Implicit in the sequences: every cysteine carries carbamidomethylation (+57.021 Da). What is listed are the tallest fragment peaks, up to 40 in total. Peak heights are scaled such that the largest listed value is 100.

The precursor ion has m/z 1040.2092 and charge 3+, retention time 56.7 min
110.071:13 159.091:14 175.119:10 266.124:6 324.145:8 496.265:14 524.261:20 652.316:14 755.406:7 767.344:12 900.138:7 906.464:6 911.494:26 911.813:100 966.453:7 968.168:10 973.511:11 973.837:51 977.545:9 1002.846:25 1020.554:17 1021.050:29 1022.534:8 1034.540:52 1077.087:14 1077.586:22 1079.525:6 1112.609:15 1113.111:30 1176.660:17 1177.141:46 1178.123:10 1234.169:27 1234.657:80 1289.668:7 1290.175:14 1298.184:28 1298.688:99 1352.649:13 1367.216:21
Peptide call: LSWHQDQALSSSIYLLREMGPTGFLLR
Posterior probability: 90%
Formula: C141H220N38O40S
Monoisotopic mass: 3117.6070 Da
Bond coverage: 8 of 26
Residues whose order the peaks leave open: L1-H4, S10-E18, M19-L26
Assigned peaks:
110.071 13 H immonium
159.091 14 W immonium
175.119 10 y1
266.124 6 ?
324.145 8 ?
496.265 14 y9^2
524.261 20 b4
652.316 14 b5
755.406 7 ?
767.344 12 b6
900.138 7 ?
906.464 6 ?
911.494 26 ?
911.813 100 ?
966.453 7 b8
968.168 10 ?
973.511 11 y9-18
973.837 51 ?
977.545 9 ?
1002.846 25 ?
1020.554 17 y18^2
1021.050 29 y18^2 isotope
1022.534 8 ?
1034.540 52 precursor-17^3
1077.087 14 y19^2
1077.586 22 y19^2 isotope
1079.525 6 b9
1112.609 15 y20^2
1113.111 30 y20^2 isotope
1176.660 17 y21^2
1177.141 46 ?
1178.123 10 ?
1234.169 27 y22^2
1234.657 80 ?
1289.668 7 y23-17^2
1290.175 14 y23-17^2 isotope
1298.184 28 y23^2
1298.688 99 ?
1352.649 13 ?
1367.216 21 ?

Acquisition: Sample conditions: run type: standard. Fragmentation used: HCD. Source: synthetic peptides.